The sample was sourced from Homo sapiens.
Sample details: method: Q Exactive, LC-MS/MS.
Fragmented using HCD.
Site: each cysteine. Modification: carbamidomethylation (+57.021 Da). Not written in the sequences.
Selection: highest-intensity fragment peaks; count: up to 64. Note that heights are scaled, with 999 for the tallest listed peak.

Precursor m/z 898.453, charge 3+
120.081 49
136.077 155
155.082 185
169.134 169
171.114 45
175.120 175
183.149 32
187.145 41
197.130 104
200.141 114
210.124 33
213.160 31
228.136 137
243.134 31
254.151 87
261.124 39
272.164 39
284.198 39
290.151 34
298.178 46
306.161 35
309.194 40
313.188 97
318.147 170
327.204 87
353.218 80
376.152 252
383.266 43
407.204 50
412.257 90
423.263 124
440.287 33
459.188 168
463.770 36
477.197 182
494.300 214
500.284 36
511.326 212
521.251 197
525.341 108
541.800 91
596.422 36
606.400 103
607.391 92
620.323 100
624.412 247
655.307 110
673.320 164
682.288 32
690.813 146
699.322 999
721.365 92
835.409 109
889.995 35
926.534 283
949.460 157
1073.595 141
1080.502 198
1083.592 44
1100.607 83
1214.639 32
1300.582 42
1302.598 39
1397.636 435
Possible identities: {"QVVLALPYDTPVPGYMNNTVNTMR": "90%"}
Modifications: none
Calculated monoisotopic mass: 2692.3353 Da
Cleavages seen: 17 of 23
From protein: Glycogen phosphorylase, liver form (PYGL, P06737)
Protein positions: 220-243
Protein's organism: Homo sapiens
Neutral mass: 2692.337 Da
Peak assignments: 136.077 (imm. Y), 155.082 (int(PG)), 169.134 (int(PV-CO)), 175.120 (y1), 197.130 (int(PV)), 200.141 (a2), 210.124 (b2-H2O), 213.160 (int(VL)), 228.136 (b2), 254.151 (int(VPG)), 261.124 (int(PY)), 284.198 (int(VLA)), 298.178 (int(TPV)), 306.161 (y2), 309.194 (b3-H2O), 318.147 (int(PGY)), 327.204 (b3), 376.152 (int(PYD)), 383.266 (int(VVLA)), 407.204 (y3), 423.263 (b4-NH3), 440.287 (b4), 477.197 (int(PYDT)), 494.300 (b5-NH3), 511.326 (b5), 521.251 (y4), 606.400 (b6-H2O), 607.391 (b6-NH3), 620.323 (y5), 624.412 (b6), 673.320 (int(PYDTPV)), 690.813 (y12-NH3^2), 699.322 (y12^2), 721.365 (y6), 835.409 (y7), 949.460 (y8), 1080.502 (y9), 1083.592 (b10-NH3), 1100.607 (b10), 1300.582 (y11), 1397.636 (y12)